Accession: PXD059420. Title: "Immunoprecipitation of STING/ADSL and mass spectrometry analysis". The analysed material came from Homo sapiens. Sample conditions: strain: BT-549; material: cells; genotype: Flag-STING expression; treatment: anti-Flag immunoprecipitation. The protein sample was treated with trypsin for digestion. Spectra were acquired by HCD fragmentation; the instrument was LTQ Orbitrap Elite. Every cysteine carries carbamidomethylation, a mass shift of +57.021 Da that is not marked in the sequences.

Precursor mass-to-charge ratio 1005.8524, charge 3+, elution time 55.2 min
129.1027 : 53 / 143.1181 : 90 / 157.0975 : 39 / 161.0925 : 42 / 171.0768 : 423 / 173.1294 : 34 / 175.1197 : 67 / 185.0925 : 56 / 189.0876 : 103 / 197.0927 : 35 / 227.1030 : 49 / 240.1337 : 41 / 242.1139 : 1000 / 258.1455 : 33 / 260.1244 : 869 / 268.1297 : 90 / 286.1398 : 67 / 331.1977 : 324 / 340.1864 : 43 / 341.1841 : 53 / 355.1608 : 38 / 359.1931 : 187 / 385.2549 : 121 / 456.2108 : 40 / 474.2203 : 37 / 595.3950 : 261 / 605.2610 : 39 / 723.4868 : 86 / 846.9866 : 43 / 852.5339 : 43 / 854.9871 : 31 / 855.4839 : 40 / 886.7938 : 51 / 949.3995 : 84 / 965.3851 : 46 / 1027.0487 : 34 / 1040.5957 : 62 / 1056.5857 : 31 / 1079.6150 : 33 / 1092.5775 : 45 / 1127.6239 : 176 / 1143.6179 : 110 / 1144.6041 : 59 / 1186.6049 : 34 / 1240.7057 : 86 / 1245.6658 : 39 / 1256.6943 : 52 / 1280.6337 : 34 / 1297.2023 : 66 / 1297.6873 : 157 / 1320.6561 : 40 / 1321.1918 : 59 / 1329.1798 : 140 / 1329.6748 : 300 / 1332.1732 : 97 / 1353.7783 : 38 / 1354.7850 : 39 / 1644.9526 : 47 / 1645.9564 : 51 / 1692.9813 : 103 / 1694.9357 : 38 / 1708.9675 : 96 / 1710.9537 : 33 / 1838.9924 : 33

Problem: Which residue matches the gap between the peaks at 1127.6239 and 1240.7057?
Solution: Taking the difference yields 113.0818, in agreement with leucine or isoleucine (L/I), residue mass 113.0841.

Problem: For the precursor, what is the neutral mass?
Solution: Neutral mass: 3014.535 Da; formula: (m/z − 1.00728) × 3.

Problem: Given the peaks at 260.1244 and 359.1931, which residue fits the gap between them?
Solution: The observed gap, 99.0687, agrees with the residue mass of valine (V), 99.0684.

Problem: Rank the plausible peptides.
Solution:
  TSAVPSTSTM(+15.99)SQEPELLISGMEKPLPLR | 85%
  TSAVPSTSTMSQEPELLISGM(+15.99)EKPLPLR | 15%
The site of the modification is ambiguous.

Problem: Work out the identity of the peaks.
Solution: b3-H2O = 242.1139, b3 = 260.1244, b2-H2O = 171.0768, a4 = 331.1977, y24^2 isotope = 1329.6748, y5 = 595.3950, b4 = 359.1931, y10 = 1127.6239, y24^2 = 1329.1798, y3 = 385.2549, b2 = 189.0876, y15 = 1692.9813, int(PST-H2O) = 268.1297, y6 = 723.4868, y11 = 1240.7057, int(PST) = 286.1398, y1 = 175.1197, y9 = 1040.5957, int(PS) = 185.0925, b4-H2O = 341.1841, int(EP) = 227.1030, y19^2 = 1092.5775, y15^2 = 846.9866, int(PEL) = 340.1864, y7 = 852.5339, a2 = 161.0925, int(EK-H2O) = 240.1337, y24-NH3^2 = 1320.6561, y12 isotope = 1354.7850, int(PS-CO) = 157.0975, y12 = 1353.7783, int(QEP) = 355.1608, int(PSTST) = 474.2203, y21^2 = 1186.6049, y23^2 = 1280.6337, int(EK) = 258.1455

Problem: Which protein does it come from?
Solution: Stimulator of interferon genes protein (STING1, Q86WV6), residues 348 to 375.

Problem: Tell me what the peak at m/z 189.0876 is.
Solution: m/z 189.0876: b2, the first 2 residues (TS), charge 1+.

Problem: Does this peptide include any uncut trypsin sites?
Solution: No missed cleavages.

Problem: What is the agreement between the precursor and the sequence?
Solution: Against the calculated m/z of 1005.8508, the error is +1.6 ppm.